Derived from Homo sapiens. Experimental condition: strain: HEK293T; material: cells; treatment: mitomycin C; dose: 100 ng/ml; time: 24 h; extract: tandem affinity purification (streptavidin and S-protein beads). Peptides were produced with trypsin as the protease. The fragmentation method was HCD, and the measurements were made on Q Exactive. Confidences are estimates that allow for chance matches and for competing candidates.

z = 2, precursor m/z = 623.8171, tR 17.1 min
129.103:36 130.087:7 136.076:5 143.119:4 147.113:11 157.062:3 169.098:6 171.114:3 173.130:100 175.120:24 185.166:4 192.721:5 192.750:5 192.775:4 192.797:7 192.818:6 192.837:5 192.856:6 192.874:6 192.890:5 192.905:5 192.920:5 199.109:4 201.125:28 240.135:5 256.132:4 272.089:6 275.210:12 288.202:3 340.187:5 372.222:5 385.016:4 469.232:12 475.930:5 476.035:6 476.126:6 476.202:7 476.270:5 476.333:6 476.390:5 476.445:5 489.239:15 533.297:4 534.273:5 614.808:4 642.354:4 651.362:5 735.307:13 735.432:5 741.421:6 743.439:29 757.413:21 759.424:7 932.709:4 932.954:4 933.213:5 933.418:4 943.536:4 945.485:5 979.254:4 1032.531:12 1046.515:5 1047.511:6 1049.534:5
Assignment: unassigned
Neutral mass: 1245.620 Da